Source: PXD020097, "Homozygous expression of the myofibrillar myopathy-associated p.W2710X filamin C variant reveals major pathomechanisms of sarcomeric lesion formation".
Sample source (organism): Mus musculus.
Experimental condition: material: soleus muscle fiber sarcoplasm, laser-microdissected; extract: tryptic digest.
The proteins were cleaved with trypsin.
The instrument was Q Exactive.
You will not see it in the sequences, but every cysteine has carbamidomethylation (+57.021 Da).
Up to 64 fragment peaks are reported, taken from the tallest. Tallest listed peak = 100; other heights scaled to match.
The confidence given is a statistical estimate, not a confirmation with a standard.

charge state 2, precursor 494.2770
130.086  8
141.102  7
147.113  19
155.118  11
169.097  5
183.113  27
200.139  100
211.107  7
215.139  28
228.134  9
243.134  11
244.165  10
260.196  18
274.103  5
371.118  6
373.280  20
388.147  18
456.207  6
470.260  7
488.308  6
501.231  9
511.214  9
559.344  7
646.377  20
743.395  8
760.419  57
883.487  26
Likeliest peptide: NLNSADLLK (confident)
Formula: C42H74N12O15; Mass error: -0.2 ppm; Intensity explained: 65%; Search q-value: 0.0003; Species: Mus musculus; Neutral mass: 986.539 Da; Residues whose order the peaks leave open: N1-L2
Peaks accounted for: 130.09 is y1-NH3, 147.11 is y1, 200.14 is a2, 211.11 is b2-NH3, 228.13 is b2, 260.20 is y2, 274.10 is internal SAD, 373.28 is y3, 388.15 is internal NSAD, 488.31 is y4, 559.34 is y5, 646.38 is y6, 743.40 is y7-NH3, 760.42 is y7